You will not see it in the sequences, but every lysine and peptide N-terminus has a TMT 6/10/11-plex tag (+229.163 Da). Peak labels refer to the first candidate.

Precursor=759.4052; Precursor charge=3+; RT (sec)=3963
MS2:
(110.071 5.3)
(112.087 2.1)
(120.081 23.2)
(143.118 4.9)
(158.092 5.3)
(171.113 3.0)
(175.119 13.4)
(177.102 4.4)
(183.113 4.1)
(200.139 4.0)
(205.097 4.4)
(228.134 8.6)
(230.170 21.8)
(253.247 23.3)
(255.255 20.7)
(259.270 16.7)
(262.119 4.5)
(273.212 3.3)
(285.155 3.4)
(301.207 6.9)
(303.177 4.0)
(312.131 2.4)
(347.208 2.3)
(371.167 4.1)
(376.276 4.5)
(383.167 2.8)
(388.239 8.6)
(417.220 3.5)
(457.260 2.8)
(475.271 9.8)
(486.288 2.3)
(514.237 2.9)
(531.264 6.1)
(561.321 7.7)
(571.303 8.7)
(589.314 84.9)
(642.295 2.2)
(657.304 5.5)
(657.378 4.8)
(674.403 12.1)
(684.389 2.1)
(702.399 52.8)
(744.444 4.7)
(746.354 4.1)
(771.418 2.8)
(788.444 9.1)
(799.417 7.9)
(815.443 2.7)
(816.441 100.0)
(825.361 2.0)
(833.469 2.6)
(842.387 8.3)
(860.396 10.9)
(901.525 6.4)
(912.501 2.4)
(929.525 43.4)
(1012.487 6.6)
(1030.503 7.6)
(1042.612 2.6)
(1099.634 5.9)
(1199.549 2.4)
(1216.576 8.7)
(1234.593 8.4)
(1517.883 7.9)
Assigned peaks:
112.087 immonium R-17
120.081 immonium F
143.118 int(GI-28)
158.092 y1-17
171.113 int(GI)
175.119 y1
177.102 int(FG-28)
200.139 int(NL-28)
205.097 int(FG)
228.134 int(NL)
230.170 intact tag
273.212 a1
285.155 int(GIN)
301.207 b1
388.239 b2
457.260 b3-18
475.271 b3
514.237 y4-18
561.321 a4
571.303 b4-18
589.314 b4
674.403 a5
684.389 b5-18
702.399 b5
788.444 a6
799.417 b6-17
816.441 b6
901.525 a7
912.501 b7-17
929.525 b7
1042.612 b8
1216.576 y11-18
1234.593 y11
Proposed peptide: ASSNLNLLAFGINAENNER
Certainty: confident
Mods: only the fixed ones
Chemical formula: C94[13C]4H159N28[15N]O33
Share of listed intensity explained: 72%
Backbone bonds with an ion: 9 of 18
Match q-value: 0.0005
Protein match: Cvc protein (cvc, B0BCJ6)
Residues: 545-563
Species: Lathyrus oleraceus
Specificity: one end was not made by the enzyme
Order taken from the database: A9-E18

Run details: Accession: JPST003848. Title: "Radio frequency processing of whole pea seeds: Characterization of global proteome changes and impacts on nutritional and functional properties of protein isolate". Material from Lathyrus oleraceus subsp. oleraceus was analysed. Recorded for this sample: material: seed protein isolate. The enzyme used for digestion was trypsin. The experiment used Q Exactive as its mass spectrometer.